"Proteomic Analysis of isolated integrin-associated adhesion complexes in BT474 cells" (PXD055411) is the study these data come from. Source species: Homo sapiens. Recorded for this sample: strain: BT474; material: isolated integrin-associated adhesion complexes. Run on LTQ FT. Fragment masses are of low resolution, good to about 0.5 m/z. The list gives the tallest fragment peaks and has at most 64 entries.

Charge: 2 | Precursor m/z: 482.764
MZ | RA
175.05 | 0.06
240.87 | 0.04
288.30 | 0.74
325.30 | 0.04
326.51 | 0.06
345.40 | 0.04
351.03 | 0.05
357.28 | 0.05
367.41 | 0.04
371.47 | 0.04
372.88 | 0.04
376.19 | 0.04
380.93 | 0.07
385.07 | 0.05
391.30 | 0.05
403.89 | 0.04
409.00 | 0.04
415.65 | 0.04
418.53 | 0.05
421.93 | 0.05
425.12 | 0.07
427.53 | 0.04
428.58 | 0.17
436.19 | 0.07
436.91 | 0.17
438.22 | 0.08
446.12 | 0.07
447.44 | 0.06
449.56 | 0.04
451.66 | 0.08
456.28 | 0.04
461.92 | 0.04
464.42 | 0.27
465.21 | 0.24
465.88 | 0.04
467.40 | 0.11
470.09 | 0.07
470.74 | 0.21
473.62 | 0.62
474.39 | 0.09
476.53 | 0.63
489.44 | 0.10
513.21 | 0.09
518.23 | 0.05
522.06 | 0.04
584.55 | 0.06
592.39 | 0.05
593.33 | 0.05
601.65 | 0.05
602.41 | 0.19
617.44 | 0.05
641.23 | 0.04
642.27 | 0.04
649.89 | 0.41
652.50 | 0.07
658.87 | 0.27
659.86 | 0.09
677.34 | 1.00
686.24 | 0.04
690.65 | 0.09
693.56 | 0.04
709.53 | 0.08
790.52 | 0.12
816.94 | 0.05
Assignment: FSKP[Oxidation]K[Oxidation]GP[Oxidation]R
ID confidence: 65%
Neutral mass: 963.513 Da
Marked peaks:
- y2, 288.30
- p-H2O²⁺, 473.62
- b4, 476.53
- y4, 489.44
- y5, 602.41
- b6, 677.34
- b7, 790.52